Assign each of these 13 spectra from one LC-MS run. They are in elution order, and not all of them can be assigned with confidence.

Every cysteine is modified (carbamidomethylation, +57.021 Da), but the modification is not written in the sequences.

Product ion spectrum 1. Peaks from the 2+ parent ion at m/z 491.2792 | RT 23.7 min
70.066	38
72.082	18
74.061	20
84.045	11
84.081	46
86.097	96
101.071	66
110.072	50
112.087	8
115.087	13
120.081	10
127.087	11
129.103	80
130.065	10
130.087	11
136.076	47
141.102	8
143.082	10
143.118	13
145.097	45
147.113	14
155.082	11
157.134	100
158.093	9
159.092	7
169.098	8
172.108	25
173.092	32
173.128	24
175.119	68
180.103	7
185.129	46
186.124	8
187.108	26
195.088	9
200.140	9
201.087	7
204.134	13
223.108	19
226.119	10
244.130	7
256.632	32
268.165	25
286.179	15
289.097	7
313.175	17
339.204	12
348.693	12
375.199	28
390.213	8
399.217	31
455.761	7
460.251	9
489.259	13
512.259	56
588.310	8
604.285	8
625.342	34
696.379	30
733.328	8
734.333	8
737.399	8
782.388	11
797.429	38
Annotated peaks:
175.119 → y1
375.199 → y3
512.259 → y4
256.632 → y4(2+)
625.342 → y5
313.175 → y5(2+)
696.379 → y6
348.693 → y6(2+)
797.429 → y7
399.217 → y7(2+)
455.761 → y8(2+)
185.129 → b2
286.179 → b3
158.093 → y1-NH3
390.213 → y7-H2O(2+)
268.165 → b3-H2O
339.204 → b4-H2O
157.134 → a2
145.097 → int(TA-CO)
155.082 → int(TA-H2O)
173.092 → int(TA)
201.087 → int(AE)
74.061 → T immonium
84.045 → E-H2O immonium
86.097 → L/I immonium
110.072 → H immonium
112.087 → R-NH3 immonium
Putative peptide: ALTALHAER
Posterior probability: 0.99
Next best: n/a
Modified residues: none; Intensity explained: 57%

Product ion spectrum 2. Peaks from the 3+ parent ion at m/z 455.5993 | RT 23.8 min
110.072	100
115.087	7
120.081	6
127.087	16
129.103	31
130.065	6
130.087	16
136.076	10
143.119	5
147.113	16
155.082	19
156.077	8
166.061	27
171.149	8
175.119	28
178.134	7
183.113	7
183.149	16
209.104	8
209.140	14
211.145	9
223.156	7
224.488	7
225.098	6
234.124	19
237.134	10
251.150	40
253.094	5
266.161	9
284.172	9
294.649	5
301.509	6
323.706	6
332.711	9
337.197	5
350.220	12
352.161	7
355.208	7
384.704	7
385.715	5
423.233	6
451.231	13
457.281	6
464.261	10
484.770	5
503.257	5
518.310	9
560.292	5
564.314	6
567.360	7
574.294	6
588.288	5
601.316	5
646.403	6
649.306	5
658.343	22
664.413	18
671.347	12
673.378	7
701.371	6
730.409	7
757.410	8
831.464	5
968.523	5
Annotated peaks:
147.113 → y1
284.172 → y2
355.208 → y3
567.360 → y5
664.413 → y6
332.711 → y6(2+)
251.150 → b2
350.220 → b3
564.314 → b5
701.371 → b6
129.103 → y1-H2O
130.087 → y1-NH3
266.161 → y2-H2O
337.197 → y3-H2O
223.156 → a2
673.378 → a6
352.161 → int(VDH)
451.231 → int(HVVD)
518.310 → int(PLVAH)
110.072 → H immonium
Putative peptide: IHVVDHPLVAHK
Posterior probability: 0.70
Next best: LHVVDHPLVAHK - 0.25

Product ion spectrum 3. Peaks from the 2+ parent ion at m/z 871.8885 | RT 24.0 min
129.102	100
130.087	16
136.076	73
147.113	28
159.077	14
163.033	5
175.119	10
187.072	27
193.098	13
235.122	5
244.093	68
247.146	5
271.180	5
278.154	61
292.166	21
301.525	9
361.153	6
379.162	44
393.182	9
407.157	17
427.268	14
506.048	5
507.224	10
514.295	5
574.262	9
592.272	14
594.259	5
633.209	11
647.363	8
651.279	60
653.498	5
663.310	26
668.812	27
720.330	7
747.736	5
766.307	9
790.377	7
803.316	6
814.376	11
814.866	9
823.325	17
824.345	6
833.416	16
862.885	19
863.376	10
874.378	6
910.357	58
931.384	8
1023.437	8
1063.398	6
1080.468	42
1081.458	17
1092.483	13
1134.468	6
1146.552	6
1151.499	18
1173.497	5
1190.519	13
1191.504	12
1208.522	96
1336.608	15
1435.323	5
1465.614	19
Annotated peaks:
147.113 → y1
278.154 → y2
393.182 → y3
507.224 → y4
594.259 → y5
651.279 → y6
766.307 → y7
823.325 → y8
910.357 → y9
1023.437 → y10
1080.468 → y11
1151.499 → y12
1208.522 → y13
1336.608 → y14
668.812 → y14(2+)
814.376 → y17(2+)
187.072 → b2
244.093 → b3
407.157 → b4
592.272 → b6
663.310 → b7
720.330 → b8
833.416 → b9
1465.614 → b16
129.102 → y1-H2O
130.087 → y1-NH3
1134.468 → y12-NH3
1190.519 → y13-H2O
1191.504 → y13-NH3
574.262 → b6-H2O
159.077 → a2
379.162 → a4
862.885 → precursor-H2O(2+)
863.376 → precursor-NH3(2+)
292.166 → int(YK)
136.076 → Y immonium
Putative peptide: DAGYKGAGISGDGSNDMK
Posterior probability: 0.99
Next best: n/a
Modified residues: none; Intensity explained: 83%

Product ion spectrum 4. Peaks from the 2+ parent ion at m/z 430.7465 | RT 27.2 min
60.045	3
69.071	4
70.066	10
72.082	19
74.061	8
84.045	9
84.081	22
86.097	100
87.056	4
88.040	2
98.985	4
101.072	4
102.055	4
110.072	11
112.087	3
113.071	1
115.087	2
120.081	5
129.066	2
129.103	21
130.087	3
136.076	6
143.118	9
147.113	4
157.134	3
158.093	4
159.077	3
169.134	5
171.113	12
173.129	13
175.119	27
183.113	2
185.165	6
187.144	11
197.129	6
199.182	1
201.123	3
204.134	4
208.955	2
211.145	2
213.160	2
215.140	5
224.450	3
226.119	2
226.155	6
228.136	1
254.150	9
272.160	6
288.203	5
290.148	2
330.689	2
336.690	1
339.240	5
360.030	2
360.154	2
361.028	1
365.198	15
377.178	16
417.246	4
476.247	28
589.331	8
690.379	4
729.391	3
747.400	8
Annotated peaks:
175.119 → y1
290.148 → y2
377.178 → y3
476.247 → y4
589.331 → y5
690.379 → y6
747.400 → y7
171.113 → b2
272.160 → b3
158.093 → y1-NH3
360.154 → y3-NH3
336.690 → y6-H2O(2+)
729.391 → y7-H2O
365.198 → y7-H2O(2+)
254.150 → b3-H2O
143.118 → a2
159.077 → int(GT)
185.165 → int(LV-CO)
187.144 → int(TL-CO)
197.129 → int(TL-H2O)
213.160 → int(LV)
215.140 → int(TL)
60.045 → S immonium
72.082 → V immonium
74.061 → T immonium
86.097 → L/I immonium
88.040 → D immonium
112.087 → R-NH3 immonium
Putative peptide: IGTLVSDR
Posterior probability: 0.99
Next best: n/a
Modified residues: none; Intensity explained: 64%

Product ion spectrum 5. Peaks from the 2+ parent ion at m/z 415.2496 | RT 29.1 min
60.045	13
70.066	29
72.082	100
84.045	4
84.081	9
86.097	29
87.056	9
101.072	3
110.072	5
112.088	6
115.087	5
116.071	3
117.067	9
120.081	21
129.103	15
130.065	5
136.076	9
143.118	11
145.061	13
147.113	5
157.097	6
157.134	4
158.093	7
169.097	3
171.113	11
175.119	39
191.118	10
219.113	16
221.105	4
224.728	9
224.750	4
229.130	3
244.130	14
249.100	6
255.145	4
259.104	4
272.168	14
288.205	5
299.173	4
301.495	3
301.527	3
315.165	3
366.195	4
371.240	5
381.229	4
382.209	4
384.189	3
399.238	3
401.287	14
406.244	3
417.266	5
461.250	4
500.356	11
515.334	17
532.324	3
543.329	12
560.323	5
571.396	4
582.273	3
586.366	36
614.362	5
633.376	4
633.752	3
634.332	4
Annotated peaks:
175.119 → y1
288.205 → y2
515.334 → y4
586.366 → y5
145.061 → b2
244.130 → b3
315.165 → b4
158.093 → y1-NH3
399.238 → y3-NH3
60.045 → a1
117.067 → a2
406.244 → precursor-H2O(2+)
129.103 → int(GV-CO)
143.118 → int(VA-CO)
157.097 → int(GV)
171.113 → int(VA)
299.173 → int(AVQ)
72.082 → V immonium
84.045 → Q-NH3 immonium
86.097 → L/I immonium
101.072 → Q immonium
112.088 → R-NH3 immonium
Putative peptide: SGVAVQLR
Posterior probability: 0.50
Next best: SGNAVLLR - 0.05

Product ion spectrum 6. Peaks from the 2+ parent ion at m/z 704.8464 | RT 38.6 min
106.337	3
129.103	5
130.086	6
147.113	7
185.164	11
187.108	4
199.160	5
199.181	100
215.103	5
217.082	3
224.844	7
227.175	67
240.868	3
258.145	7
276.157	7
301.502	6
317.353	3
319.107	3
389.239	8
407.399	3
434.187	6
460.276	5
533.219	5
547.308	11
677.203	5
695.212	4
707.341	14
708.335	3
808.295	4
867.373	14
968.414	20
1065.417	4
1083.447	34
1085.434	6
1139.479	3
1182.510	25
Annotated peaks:
147.113 → y1
276.157 → y2
389.239 → y3
460.276 → y4
547.308 → y5
707.341 → y6
867.373 → y7
434.187 → y7(2+)
968.414 → y8
1083.447 → y9
1182.510 → y10
227.175 → b2
129.103 → y1-H2O
130.086 → y1-NH3
258.145 → y2-H2O
533.219 → y9-H2O(2+)
199.181 → a2
187.108 → int(VD-CO)
215.103 → int(VD)
217.082 → int(DT)
319.107 → int(CSA)
Putative peptide: LLVDTCCSALEK
Posterior probability: 0.99
Next best: n/a
Modified residues: only the fixed ones; Intensity explained: 84%

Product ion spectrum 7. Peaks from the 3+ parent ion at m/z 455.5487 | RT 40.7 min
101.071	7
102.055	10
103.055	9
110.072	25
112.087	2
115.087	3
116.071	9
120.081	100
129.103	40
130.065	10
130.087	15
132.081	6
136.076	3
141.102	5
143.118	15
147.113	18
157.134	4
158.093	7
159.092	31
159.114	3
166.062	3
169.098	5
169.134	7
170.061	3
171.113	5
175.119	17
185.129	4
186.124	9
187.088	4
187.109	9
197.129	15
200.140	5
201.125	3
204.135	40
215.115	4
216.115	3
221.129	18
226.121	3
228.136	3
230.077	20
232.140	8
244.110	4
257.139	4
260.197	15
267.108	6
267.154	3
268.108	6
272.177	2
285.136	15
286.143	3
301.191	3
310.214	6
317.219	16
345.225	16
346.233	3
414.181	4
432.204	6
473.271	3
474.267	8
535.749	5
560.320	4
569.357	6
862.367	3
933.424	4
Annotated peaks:
147.113 → y1
204.135 → y2
317.219 → y3
159.114 → y3(2+)
560.320 → y5
933.424 → y8
535.749 → y9(2+)
432.204 → b3
129.103 → y1-H2O
130.087 → y1-NH3
186.124 → y2-H2O
187.109 → y2-NH3
143.118 → int(IG-CO)
171.113 → int(IG)
216.115 → int(GW-CO)
244.110 → int(GW)
257.139 → int(FH-CO)
267.108 → int(HE)
285.136 → int(FH)
414.181 → int(FHE)
102.055 → E immonium
110.072 → H immonium
120.081 → F immonium
159.092 → W immonium
Putative peptide: FFHEEDGWIGK
Posterior probability: 0.99
Next best: n/a
Modified residues: none; Intensity explained: 60%

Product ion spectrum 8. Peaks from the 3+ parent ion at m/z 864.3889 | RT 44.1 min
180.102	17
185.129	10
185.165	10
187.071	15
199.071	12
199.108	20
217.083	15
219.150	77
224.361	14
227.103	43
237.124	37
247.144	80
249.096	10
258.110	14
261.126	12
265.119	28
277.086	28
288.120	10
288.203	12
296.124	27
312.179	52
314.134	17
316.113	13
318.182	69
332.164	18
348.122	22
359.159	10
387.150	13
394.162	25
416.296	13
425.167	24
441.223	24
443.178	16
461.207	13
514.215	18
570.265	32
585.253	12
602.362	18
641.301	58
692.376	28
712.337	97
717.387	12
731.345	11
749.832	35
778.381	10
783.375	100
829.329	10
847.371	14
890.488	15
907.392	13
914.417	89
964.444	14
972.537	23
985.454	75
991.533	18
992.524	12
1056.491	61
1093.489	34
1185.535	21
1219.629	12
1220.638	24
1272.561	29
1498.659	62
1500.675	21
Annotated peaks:
312.179 → y2
441.223 → y3
570.265 → y4
641.301 → y5
712.337 → y6
783.375 → y7
914.417 → y8
985.454 → y9
1056.491 → y10
1185.535 → y11
1272.561 → y12
1498.659 → y14
749.832 → y14(2+)
907.392 → y17(2+)
247.144 → b2
318.182 → b3
778.381 → b7
964.444 → b9
1093.489 → b10
219.150 → a2
185.129 → int(AL)
187.071 → int(GE)
199.071 → int(ES-H2O)
199.108 → int(EP-CO)
217.083 → int(ES)
227.103 → int(EP)
258.110 → int(EAG)
261.126 → int(LM[Oxidation])
277.086 → int(M[Oxidation]E)
288.120 → int(SEA)
296.124 → int(PES-H2O)
314.134 → int(PES)
316.113 → int(GEE)
332.164 → int(ALM[Oxidation])
348.122 → int(M[Oxidation]EA)
359.159 → int(SEAA)
387.150 → int(EAGE)
443.178 → int(EPES)
461.207 → int(ALM[Oxidation]E)
514.215 → int(PESEA)
585.253 → int(PESEAA)
Putative peptide: FVALM[Oxidation]EAGEEPESEAAMAAAEEHR
Posterior probability: 0.99
Next best: n/a
Modified residues: oxidation on M5; Intensity explained: 77%

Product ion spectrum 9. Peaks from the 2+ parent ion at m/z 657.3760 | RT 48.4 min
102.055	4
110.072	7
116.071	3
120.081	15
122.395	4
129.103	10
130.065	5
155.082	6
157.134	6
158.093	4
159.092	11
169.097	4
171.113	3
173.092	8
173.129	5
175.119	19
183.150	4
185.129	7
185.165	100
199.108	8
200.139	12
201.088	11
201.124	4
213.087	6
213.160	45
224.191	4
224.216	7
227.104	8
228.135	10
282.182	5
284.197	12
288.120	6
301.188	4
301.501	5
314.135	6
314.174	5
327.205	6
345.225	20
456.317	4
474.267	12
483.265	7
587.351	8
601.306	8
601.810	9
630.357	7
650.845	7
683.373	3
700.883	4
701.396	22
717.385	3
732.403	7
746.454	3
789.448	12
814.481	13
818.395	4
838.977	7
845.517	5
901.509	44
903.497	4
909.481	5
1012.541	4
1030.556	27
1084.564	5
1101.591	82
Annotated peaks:
175.119 → y1
345.225 → y3
474.267 → y4
587.351 → y5
701.396 → y6
814.481 → y7
901.509 → y8
1030.556 → y9
1101.591 → y10
213.160 → b2
284.197 → b3
158.093 → y1-NH3
1012.541 → y9-H2O
1084.564 → y10-NH3
185.165 → a2
157.134 → int(IA-CO)
171.113 → int(GL)
173.092 → int(AE-CO)
173.129 → int(SL-CO)
185.129 → int(IA)
200.139 → int(LN-CO)
201.088 → int(AE)
201.124 → int(SL)
228.135 → int(LN)
288.120 → int(AES)
314.174 → int(IAE)
102.055 → E immonium
Putative peptide: VIAESLNIEGLR
Posterior probability: 0.99
Next best: n/a
Modified residues: none; Intensity explained: 69%

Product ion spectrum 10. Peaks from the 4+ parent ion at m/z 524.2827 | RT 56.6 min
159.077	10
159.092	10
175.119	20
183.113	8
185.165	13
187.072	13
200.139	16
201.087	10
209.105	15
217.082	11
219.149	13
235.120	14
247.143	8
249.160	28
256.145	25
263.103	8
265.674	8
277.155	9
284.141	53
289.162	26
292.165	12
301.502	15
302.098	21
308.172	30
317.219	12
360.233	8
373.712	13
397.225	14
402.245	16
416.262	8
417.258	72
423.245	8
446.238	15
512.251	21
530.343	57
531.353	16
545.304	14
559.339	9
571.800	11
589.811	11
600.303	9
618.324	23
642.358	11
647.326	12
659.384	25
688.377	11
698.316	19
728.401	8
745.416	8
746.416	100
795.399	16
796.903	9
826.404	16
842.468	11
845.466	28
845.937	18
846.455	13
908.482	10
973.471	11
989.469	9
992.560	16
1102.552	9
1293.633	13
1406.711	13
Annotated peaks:
360.233 → y3
417.258 → y4
530.343 → y5
265.674 → y5(2+)
659.384 → y6
746.416 → y7
373.712 → y7(2+)
423.245 → y8(2+)
992.560 → y9
589.811 → y11(2+)
1293.633 → y12
647.326 → y12(2+)
1406.711 → y13
796.903 → y14(2+)
277.155 → b2
688.377 → b5
1102.552 → b9
642.358 → y6-NH3
728.401 → y7-H2O
249.160 → a2
159.077 → int(DA-CO)
187.072 → int(DA)
217.082 → int(SE)
219.149 → int(FV-CO)
247.143 → int(FV)
256.145 → int(PW-CO)
263.103 → int(DF)
284.141 → int(PW)
292.165 → int(YK)
302.098 → int(DAD)
397.225 → int(PWL)
512.251 → int(PWLD)
698.316 → int(PWLDAD)
159.092 → W immonium
Putative peptide: IYKPWLDADFVSELGGRK
Posterior probability: 0.99
Next best: n/a
Modified residues: none; Intensity explained: 61%

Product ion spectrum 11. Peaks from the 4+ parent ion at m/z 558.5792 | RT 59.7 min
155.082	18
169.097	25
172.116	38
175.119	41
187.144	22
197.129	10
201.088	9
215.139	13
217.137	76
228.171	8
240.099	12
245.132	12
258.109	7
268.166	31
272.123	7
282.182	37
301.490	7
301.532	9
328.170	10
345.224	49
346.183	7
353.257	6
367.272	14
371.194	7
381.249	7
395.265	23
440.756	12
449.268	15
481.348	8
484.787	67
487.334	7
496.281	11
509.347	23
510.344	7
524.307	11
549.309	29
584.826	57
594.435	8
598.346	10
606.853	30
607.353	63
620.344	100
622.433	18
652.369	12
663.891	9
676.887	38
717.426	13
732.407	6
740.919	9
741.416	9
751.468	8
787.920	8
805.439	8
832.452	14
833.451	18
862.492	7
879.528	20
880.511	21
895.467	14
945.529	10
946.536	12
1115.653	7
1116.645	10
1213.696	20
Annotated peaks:
175.119 → y1
345.224 → y3
449.268 → y8(2+)
484.787 → y9(2+)
549.309 → y10(2+)
584.826 → y11(2+)
620.344 → y12(2+)
676.887 → y13(2+)
740.919 → y14(2+)
805.439 → y15(2+)
228.171 → b2
509.347 → b5
622.433 → b6
751.468 → b7
879.528 → b8
880.511 → y8-NH3
440.756 → y8-NH3(2+)
732.407 → y14-NH3(2+)
945.529 → y18-NH3(2+)
481.348 → a5
594.435 → a6
169.097 → int(PA)
197.129 → int(VP)
201.088 → int(AE)
240.099 → int(EQ-H2O)
258.109 → int(EQ)
268.166 → int(VPA)
272.123 → int(AAE)
282.182 → int(PAL)
371.194 → int(IEQ)
381.249 → int(VPAL)
395.265 → int(PALI)
524.307 → int(PALIE)
652.369 → int(PALIEQ)
741.416 → y14(2+) iso1
Putative peptide: KVPALIEQLAAEAPARIDAVR
Posterior probability: 0.99
Next best: n/a
Modified residues: none; Intensity explained: 61%
Looks chimeric with: MITLPGLLDTEAIRK/3 at m/z 557.66, with b2 245.132, b3 346.183, y4 487.334, y6 717.426, y7 832.452

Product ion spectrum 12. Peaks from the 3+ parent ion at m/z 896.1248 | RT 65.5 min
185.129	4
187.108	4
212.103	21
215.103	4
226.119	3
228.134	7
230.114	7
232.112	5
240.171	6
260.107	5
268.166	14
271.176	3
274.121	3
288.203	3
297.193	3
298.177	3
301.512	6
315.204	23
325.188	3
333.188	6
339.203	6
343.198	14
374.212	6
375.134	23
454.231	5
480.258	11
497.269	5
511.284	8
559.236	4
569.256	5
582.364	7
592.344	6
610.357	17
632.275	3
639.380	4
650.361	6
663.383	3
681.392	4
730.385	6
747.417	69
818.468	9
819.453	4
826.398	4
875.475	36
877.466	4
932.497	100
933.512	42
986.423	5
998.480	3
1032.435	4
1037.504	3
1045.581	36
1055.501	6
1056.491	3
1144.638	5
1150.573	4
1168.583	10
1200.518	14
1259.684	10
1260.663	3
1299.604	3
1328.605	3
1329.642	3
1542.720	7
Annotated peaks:
333.188 → y3
480.258 → y4
650.361 → y6
747.417 → y7
374.212 → y7(2+)
875.475 → y9
932.497 → y10
1045.581 → y11
1144.638 → y12
1259.684 → y13
230.114 → b3
343.198 → b4
511.284 → b6
610.357 → b7
681.392 → b8
998.480 → b11
1055.501 → b12
1168.583 → b13
1328.605 → b14
1542.720 → b16
730.385 → y7-NH3
212.103 → b3-H2O
325.188 → b4-H2O
592.344 → b7-H2O
663.383 → b8-H2O
1150.573 → b13-H2O
315.204 → a4
582.364 → a7
187.108 → int(VD-CO)
215.103 → int(VD)
226.119 → int(GAP)
228.134 → int(LGG)
232.112 → int(CV-CO)
260.107 → int(CV)
268.166 → int(GLP)
274.121 → int(LC)
339.203 → int(GLPA)
375.134 → int(CVD)
454.231 → int(PAVAD)
569.256 → int(PAVADD)
Putative peptide: ATGLPAVADDSGLCVDVLGGAPGIFSAR
Posterior probability: 0.99
Next best: n/a
Modified residues: only the fixed ones; Intensity explained: 78%

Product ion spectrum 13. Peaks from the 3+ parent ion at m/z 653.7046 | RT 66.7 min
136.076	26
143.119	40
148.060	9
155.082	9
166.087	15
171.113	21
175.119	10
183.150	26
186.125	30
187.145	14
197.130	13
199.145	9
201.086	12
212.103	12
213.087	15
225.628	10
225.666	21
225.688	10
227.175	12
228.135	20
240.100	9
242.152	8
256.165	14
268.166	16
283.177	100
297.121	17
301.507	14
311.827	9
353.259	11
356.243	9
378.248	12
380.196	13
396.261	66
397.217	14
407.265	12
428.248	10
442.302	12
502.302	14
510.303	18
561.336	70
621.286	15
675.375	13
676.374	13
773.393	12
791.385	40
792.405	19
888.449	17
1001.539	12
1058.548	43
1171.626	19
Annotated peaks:
166.087 → y1
407.265 → y3
561.336 → y5
675.375 → y6
171.113 → b2
428.248 → b4
676.374 → b6
791.385 → b7
888.449 → b8
1001.539 → b9
1058.548 → b10
1171.626 → b11
773.393 → b7-H2O
143.119 → a2
268.166 → int(PLG)
283.177 → int(PGK)
396.261 → int(PGKL)
397.217 → int(NPGK)
Putative peptide: GIKETFDPLGILNPGKLF
Posterior probability: 0.99
Next best: n/a
Modified residues: none; Intensity explained: 54%

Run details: Taxonomy: Streptomyces peucetius subsp. caesius. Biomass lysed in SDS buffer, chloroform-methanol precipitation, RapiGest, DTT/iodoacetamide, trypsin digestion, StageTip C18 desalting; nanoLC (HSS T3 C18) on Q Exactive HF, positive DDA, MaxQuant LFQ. Enzyme used for proteolysis: trypsin. The peptide ions were fragmented by HCD; the mass spectrometer was Q Exactive HF.